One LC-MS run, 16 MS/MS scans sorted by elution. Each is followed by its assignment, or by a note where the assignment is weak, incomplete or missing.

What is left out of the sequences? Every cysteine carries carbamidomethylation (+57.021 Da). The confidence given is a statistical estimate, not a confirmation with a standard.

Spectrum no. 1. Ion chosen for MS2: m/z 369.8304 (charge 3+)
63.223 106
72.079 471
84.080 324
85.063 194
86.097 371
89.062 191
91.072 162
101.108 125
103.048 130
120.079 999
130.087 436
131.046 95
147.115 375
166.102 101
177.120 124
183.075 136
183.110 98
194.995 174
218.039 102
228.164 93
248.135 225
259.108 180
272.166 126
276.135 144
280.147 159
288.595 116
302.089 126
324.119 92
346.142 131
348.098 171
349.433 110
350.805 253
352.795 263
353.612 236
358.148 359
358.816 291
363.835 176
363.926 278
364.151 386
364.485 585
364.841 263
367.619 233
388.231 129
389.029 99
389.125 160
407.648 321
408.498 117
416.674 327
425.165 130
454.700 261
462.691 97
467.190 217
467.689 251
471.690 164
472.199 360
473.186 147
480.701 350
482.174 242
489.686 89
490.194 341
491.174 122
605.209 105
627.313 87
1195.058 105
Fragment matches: no assignments
Possible sequences: unassigned

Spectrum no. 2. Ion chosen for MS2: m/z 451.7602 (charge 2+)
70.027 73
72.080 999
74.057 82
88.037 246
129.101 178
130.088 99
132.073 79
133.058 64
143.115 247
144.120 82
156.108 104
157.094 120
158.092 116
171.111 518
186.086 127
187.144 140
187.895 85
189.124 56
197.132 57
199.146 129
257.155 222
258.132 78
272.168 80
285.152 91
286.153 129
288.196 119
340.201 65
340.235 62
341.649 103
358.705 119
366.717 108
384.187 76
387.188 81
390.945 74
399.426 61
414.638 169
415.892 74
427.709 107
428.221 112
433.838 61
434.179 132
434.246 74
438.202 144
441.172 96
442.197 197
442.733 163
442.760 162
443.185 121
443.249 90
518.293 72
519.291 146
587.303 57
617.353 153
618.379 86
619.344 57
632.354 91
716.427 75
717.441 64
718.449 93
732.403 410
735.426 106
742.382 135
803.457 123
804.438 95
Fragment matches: 288.196 (y2 +LR), 518.293 (y4 +TE), 617.353 (y5 +V), 716.427 (y6 +V), 186.086 (b2 +NA), 285.152 (b3 +V), 158.092 (a2), 257.155 (a3), 72.080 (immonium V)
Possible sequences:
* NAVVTELR with an M+1 precursor - 45%

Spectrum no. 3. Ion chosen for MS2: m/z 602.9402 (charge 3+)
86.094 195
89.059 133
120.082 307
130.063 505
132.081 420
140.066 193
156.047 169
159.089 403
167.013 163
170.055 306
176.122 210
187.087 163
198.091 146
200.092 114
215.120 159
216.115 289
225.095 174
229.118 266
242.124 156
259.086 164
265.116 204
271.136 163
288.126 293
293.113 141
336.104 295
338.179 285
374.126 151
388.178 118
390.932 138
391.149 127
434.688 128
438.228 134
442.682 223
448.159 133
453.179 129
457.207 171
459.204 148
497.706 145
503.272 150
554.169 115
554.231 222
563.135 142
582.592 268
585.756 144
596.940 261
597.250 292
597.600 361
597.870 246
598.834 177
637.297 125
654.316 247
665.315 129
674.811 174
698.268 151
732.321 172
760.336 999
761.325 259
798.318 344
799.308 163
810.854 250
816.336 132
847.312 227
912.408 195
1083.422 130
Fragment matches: no assignments
Possible sequences: no confident match

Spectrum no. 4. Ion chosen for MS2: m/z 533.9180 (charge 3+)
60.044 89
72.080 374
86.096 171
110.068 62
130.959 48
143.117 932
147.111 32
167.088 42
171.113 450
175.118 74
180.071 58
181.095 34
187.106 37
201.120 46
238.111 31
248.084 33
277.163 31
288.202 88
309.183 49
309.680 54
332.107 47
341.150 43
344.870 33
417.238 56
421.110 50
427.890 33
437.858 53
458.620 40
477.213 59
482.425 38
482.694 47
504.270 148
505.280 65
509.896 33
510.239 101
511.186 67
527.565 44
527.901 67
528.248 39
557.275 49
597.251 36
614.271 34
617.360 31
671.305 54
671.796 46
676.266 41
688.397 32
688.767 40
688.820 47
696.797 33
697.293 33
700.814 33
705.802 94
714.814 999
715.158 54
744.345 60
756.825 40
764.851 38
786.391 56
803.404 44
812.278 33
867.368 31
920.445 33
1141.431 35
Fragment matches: 175.118 (y1 +R), 288.202 (y2 +L), 417.238 (y3 +E), 504.270 (y4 +S), 617.360 (y5 +L), 309.183 (y5²⁺), 688.397 (y6 +A), 671.305 (y12²⁺), 714.814 (y13²⁺ +S), 171.113 (b2 +AV), 341.150 (b7²⁺), 786.391 (y7-NH3), 482.694 (b10-H2O²⁺), 143.117 (a2), 527.901 (precursor-NH3³⁺), 187.106 (int(VS)), 60.044 (immonium S), 72.080 (immonium V), 86.096 (immonium L/I)
Possible sequences:
* AVSNDGHDDALSELR with an M+1 precursor - 99%

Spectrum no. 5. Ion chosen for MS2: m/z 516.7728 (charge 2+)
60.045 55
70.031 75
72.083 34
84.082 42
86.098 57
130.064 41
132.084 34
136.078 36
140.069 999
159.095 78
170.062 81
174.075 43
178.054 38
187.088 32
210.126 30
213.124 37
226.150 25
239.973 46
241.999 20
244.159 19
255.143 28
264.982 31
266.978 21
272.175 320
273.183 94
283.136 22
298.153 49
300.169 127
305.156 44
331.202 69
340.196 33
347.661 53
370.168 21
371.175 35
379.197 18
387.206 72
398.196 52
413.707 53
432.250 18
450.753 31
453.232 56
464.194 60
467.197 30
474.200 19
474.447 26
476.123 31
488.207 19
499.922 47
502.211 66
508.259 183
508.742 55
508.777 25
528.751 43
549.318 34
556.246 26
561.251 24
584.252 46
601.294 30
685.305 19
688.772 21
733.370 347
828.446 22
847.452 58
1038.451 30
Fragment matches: 331.202 (y3 +SPK), 432.250 (y4 +T), 733.370 (y7 +SDV), 300.169 (b2 +WI), 387.206 (b3 +S), 601.294 (b5 +DV), 828.446 (y8-H2O), 272.175 (a2), 508.259 (precursor-NH3²⁺), 60.045 (immonium S), 72.083 (immonium V), 84.082 (immonium K-NH3), 86.098 (immonium L/I)
Possible sequences:
* WISDVTSPK - 90%

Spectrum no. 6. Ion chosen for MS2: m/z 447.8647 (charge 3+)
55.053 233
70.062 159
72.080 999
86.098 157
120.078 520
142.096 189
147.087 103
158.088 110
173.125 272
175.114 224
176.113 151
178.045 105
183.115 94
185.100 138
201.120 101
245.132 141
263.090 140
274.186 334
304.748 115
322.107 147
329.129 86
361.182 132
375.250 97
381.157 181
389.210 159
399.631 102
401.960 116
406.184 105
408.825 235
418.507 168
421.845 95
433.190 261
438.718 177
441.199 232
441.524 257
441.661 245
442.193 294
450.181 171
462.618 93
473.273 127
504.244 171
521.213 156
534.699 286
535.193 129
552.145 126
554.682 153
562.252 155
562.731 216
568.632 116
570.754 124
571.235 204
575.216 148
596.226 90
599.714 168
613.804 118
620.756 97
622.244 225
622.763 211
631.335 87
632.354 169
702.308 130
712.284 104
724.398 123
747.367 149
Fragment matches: 274.186 (y2 +VR), 389.210 (y3 +D), 504.244 (y4 +D), 450.181 (y7²⁺ +D(+37.95)LE), 571.235 (y9²⁺ +EL), 381.157 (y9³⁺), 201.120 (b2 +VT), 596.226 (b5 +ELD(+37.95)), 441.661 (y7-NH3²⁺), 562.731 (y9-NH3²⁺), 183.115 (b2-H2O), 442.193 (precursor-NH3³⁺), 72.080 (immonium V), 86.098 (immonium L/I)
Possible sequences:
* VTELDLEDDVR and a calcium ion in place of two protons (+37.947 Da), position not fixed by the fragments - 90%

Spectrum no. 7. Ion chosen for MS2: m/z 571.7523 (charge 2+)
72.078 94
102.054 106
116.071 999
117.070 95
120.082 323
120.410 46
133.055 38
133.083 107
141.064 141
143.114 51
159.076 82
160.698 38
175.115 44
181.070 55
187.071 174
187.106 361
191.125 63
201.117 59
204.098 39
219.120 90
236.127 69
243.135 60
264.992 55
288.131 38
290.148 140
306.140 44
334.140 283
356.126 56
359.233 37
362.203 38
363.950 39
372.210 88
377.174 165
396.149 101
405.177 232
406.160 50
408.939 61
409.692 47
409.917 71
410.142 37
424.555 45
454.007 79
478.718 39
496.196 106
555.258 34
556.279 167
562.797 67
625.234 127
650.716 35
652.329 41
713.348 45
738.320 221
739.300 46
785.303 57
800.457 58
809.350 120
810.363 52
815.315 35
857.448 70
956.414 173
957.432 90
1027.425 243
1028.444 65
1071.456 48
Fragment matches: 116.071 (y1 +P), 187.106 (y2 +A), 496.196 (y5 +TGE(+21.98)), 625.234 (y6 +E), 738.320 (y7 +I), 809.350 (y8 +A), 1071.456 (y10 +DF), 187.071 (b2 +AD), 334.140 (b3 +F), 405.177 (b4 +A), 956.414 (b9), 1027.425 (b10 +A), 159.076 (a2), 306.140 (a3), 102.054 (immonium E), 120.082 (immonium F)
Possible sequences:
* ADFAIETGEAP plus a sodium ion in place of a proton (+21.982 Da), site not determined - 90%

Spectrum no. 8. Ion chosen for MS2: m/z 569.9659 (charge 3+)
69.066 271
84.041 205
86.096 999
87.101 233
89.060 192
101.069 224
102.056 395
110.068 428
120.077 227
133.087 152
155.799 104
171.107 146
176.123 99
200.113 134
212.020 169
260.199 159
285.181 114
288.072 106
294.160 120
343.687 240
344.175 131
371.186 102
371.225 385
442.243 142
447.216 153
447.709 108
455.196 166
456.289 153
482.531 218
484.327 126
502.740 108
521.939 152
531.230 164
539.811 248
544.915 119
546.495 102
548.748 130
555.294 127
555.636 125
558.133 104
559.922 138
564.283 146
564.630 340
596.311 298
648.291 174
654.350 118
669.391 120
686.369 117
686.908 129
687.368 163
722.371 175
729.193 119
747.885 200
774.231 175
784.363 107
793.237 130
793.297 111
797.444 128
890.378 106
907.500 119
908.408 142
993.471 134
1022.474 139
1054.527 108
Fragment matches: no assignments
Possible sequences: unidentified

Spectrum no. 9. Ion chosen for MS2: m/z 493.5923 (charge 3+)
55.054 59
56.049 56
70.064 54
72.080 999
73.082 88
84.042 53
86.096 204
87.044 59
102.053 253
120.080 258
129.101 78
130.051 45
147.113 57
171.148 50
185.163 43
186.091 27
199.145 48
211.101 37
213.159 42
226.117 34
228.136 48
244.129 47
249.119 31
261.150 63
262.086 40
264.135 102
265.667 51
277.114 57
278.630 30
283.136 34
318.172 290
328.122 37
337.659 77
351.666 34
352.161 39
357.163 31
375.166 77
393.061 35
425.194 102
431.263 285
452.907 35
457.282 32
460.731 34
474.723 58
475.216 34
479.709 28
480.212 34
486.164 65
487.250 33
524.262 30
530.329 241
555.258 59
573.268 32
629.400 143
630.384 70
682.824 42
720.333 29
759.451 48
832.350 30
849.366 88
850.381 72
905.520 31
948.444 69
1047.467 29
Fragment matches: 147.113 (y1 +K), 318.172 (y3 +GN), 431.263 (y4 +L), 530.329 (y5 +V), 265.667 (y5²⁺), 629.400 (y6 +V), 905.520 (y8 +FE), 228.136 (b2 +IN), 375.166 (b3 +M(+15.99)), 573.268 (b5 +PT), 720.333 (b6 +F), 849.366 (b7 +E), 948.444 (b8 +V), 129.101 (y1-H2O), 244.129 (y2-NH3), 357.163 (b3-H2O), 555.258 (b5-H2O), 832.350 (b7-NH3), 487.250 (precursor-H2O³⁺), 171.148 (int(VV-CO)), 185.163 (int(VL-CO)), 199.145 (int(VV)), 213.159 (int(VL)), 262.086 (int(NM(+15.99))), 475.216 (int(PTFE)), 70.064 (immonium P), 72.080 (immonium V), 86.096 (immonium L/I), 102.053 (immonium E), 120.080 (immonium F), 73.082 (immonium V M+1)
Possible sequences:
* INM(+15.99)PTFEVVLGNK with an M+1 precursor - 99%

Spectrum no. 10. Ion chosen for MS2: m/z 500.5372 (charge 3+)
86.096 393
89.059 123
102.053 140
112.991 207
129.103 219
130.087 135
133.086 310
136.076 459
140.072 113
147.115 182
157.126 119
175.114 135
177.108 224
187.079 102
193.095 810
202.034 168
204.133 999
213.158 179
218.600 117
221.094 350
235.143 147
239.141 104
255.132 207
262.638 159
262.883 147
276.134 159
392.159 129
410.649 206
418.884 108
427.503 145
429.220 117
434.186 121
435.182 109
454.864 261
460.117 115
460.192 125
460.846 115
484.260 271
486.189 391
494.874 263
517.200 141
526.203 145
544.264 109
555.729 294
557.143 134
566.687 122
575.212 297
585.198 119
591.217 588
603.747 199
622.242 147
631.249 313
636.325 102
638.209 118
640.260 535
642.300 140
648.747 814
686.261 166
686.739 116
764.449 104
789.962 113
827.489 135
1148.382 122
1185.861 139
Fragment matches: 147.115 (y1 +K), 204.133 (y2 +G), 434.186 (y4 +DD), 526.203 (y9²⁺), 640.260 (y11²⁺ +ID), 221.094 (b2 +GY), 129.103 (y1-H2O), 130.087 (y1-NH3), 517.200 (y9-H2O²⁺), 575.212 (y10-NH3²⁺), 631.249 (y11-H2O²⁺), 193.095 (a2), 86.096 (immonium L/I), 136.076 (immonium Y)
Possible sequences:
* GYIDGFEFVDDGK with a calcium ion in place of two protons (+37.947 Da) (unlocalised) - 40%

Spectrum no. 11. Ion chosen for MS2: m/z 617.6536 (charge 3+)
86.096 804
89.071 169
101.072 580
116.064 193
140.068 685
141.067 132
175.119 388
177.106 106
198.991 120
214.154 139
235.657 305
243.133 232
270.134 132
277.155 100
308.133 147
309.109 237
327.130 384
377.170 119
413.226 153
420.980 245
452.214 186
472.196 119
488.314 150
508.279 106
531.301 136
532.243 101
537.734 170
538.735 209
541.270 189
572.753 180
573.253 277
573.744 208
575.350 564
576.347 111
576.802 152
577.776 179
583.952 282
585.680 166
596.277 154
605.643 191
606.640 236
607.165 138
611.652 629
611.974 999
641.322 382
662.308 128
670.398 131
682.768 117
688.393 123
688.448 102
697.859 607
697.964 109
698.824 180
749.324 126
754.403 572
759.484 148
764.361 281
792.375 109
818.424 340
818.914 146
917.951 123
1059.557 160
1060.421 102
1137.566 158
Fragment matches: 175.119 (y1 +R), 488.314 (y4 +TVL), 575.350 (y5 +S), 688.448 (y6 +I), 759.484 (y7 +A), 1059.557 (y10 +QGD), 641.322 (y12²⁺ +E(+21.98)A), 697.859 (y13²⁺ +L), 754.403 (y14²⁺ +I), 818.424 (y15²⁺ +Q), 792.375 (b7), 235.657 (y4-H2O²⁺), 327.130 (b3-NH3), 101.072 (a1), 611.652 (precursor-H2O³⁺), 611.974 (precursor-NH3³⁺), 86.096 (immonium L/I)
Possible sequences:
* QSQILEAQGDAISTVLR with a sodium ion in place of a proton (+21.982 Da) (unlocalised) - 90%

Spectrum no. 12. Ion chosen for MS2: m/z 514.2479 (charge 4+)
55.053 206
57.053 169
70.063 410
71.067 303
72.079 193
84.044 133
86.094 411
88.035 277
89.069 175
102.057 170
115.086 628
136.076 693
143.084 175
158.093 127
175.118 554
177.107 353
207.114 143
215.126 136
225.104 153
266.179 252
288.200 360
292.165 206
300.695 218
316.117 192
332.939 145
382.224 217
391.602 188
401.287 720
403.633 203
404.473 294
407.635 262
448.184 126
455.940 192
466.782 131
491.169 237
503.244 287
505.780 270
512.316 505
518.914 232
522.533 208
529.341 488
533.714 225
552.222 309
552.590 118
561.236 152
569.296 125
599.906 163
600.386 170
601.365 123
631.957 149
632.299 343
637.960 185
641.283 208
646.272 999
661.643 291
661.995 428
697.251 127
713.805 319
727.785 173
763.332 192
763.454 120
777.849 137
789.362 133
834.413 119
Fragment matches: 175.118 (y1 +R), 288.200 (y2 +I), 401.287 (y3 +I), 529.341 (y4 +Q), 600.386 (y5 +A), 300.695 (y5²⁺), 763.454 (y6 +Y), 382.224 (y6²⁺), 834.413 (y14²⁺), 158.093 (y1-NH3), 512.316 (y4-NH3), 115.086 (a2), 70.063 (immonium P), 72.079 (immonium V), 84.044 (immonium E-H2O), 86.094 (immonium L/I), 136.076 (immonium Y)
Possible sequences:
* AAEDLADIEVPEYAQIIR plus a calcium ion in place of two protons (+37.947 Da), site not determined - 40%

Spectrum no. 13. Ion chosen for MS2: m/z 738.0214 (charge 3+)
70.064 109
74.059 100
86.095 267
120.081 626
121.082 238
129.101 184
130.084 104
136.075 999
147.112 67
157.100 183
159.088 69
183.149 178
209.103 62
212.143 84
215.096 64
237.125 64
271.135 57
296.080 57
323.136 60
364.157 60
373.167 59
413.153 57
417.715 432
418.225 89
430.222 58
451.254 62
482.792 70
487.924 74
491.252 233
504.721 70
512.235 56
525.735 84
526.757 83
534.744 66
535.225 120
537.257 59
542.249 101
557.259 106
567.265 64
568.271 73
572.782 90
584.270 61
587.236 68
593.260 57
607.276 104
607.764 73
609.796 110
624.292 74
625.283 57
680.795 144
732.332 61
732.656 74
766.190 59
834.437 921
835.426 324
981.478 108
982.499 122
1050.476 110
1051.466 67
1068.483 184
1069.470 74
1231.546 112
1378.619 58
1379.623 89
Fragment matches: 147.112 (y1 +K), 74.059 (y1²⁺), 537.257 (y4 +NEF), 624.292 (y5 +S), 834.437 (y7 +PL), 417.715 (y7²⁺), 491.252 (y8²⁺ +F), 572.782 (y9²⁺ +Y), 157.100 (b1 +(+43.01)-L), 567.265 (b4 +SWH), 1068.483 (b11), 534.744 (b11²⁺), 1231.546 (b12 +Y), 1378.619 (b13 +F), 130.084 (y1-NH3), 607.276 (y5-NH3), 1050.476 (b11-H2O), 525.735 (b11-H2O²⁺), 680.795 (b13-H2O²⁺), 129.101 (a1), 732.332 (precursor-NH3³⁺), 209.103 (int(HA)), 70.064 (immonium P), 86.095 (immonium L/I), 120.081 (immonium F), 136.075 (immonium Y), 1379.623 (b13 M+1)
Possible sequences:
* (+43.01)-LSWHAGGTGGTYFPLSNEFK - 30%

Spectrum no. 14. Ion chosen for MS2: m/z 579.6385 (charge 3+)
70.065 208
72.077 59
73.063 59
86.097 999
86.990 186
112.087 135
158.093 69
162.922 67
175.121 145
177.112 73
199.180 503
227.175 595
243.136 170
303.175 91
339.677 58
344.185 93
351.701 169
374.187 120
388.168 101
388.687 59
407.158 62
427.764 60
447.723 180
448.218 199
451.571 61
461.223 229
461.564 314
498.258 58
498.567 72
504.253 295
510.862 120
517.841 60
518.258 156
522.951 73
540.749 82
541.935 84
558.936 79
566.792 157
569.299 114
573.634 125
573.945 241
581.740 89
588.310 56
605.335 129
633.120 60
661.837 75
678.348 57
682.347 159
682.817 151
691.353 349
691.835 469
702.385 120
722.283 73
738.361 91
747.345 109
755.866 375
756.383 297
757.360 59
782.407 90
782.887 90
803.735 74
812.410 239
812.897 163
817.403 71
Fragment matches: 175.121 (y1 +R), 605.335 (y5), 303.175 (y5²⁺), 702.385 (y6 +P), 351.701 (y6²⁺), 755.866 (y13²⁺), 812.410 (y14²⁺ +L), 227.175 (b2 +LL), 158.093 (y1-NH3), 588.310 (y5-NH3), 747.345 (y13-NH3²⁺), 757.360 (b7-H2O), 199.180 (a2), 573.634 (precursor-H2O³⁺), 70.065 (immonium P), 86.097 (immonium L/I), 112.087 (immonium R-NH3)
Possible sequences:
* LLEPGINFIPPFVSR, carrying a calcium ion in place of two protons (+37.947 Da) at an undetermined site - 40%

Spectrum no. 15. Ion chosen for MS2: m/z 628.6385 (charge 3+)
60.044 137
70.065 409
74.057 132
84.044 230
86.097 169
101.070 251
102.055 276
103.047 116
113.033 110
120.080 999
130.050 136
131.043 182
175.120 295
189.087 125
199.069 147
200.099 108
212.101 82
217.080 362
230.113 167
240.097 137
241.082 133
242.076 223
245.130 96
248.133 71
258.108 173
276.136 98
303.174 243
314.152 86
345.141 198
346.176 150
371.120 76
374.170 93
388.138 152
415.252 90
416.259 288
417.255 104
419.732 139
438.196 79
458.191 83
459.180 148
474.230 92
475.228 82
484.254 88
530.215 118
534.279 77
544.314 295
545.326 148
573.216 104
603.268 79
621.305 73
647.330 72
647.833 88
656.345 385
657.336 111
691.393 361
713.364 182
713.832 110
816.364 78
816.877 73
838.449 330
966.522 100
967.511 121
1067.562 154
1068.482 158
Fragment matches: 175.120 (y1 +R), 303.174 (y2 +Q), 416.259 (y3 +L), 544.314 (y4 +Q), 691.393 (y5 +F), 838.449 (y6 +F), 419.732 (y6²⁺), 966.522 (y7 +Q), 1067.562 (y8 +T), 534.279 (y8²⁺), 656.345 (y10²⁺ +PF), 713.364 (y11²⁺ +N), 131.043 (b1 +(+43.01)-S), 388.138 (b3 +EQ), 459.180 (b4 +A), 573.216 (b5 +N), 647.330 (y10-H2O²⁺), 647.833 (y10-NH3²⁺), 242.076 (b2-H2O), 371.120 (b3-NH3), 212.101 (int(NP)), 230.113 (int(TQ)), 240.097 (int(EQ-H2O)), 258.108 (int(EQ)), 346.176 (int(PFT)), 474.230 (int(PFTQ)), 60.044 (immonium S), 70.065 (immonium P), 84.044 (immonium E-H2O), 86.097 (immonium L/I), 101.070 (immonium Q), 102.055 (immonium E), 120.080 (immonium F)
Possible sequences:
* (+43.01)-SEQANPFTQFFQLQR - 70%

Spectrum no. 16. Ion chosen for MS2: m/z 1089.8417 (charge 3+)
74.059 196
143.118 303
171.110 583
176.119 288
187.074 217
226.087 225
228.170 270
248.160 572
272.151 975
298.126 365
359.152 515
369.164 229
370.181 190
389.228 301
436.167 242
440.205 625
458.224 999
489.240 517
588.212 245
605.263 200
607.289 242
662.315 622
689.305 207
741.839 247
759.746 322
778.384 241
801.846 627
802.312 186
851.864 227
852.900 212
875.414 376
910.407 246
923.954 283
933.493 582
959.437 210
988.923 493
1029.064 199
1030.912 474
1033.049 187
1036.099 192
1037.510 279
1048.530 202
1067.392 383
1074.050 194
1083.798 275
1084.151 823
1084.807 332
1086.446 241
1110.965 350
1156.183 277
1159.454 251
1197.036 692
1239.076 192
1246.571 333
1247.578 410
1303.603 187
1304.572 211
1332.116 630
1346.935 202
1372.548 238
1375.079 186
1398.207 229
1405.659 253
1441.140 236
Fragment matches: 74.059 (y1²⁺ +K), 248.160 (y2 +T), 933.493 (y8), 1048.530 (y9 +D), 910.407 (y16²⁺), 1197.036 (y21²⁺), 1246.571 (y22²⁺ +V), 1303.603 (y23²⁺ +N), 1332.116 (y24²⁺ +G), 1405.659 (y25²⁺ +F), 1441.140 (y26²⁺ +A), 171.110 (b2 +AV), 458.224 (b5 +TDA), 662.315 (b7 +FG), 875.414 (b9 +NV), 440.205 (b5-H2O), 143.118 (a2), 1084.151 (precursor-NH3³⁺)
Possible sequences:
* AVTDAFGNVPSEFLDVGFALMDPVENFVTK with a calcium ion in place of two protons (+37.947 Da) (unlocalised) - 40%

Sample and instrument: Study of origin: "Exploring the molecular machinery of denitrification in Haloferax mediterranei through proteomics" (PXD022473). The origin of the sample is Haloferax mediterranei ATCC 33500. Conditions of this sample: strain: R-4 (ATCC 33500); material: membrane fraction (detergent micelles); genotype: wild type; treatment: anaerobic with 50 mM nitrate (denitrifying); time: 6 days anaerobic incubation; medium: 20% salt water with 0.5% yeast extract; extract: Triton X-100 solubilised membrane proteins; method: reversed-phase peptide LC, positive ESI QTOF, Auto MS/MS. The proteins were cleaved with trypsin. Acquired with CID fragmentation.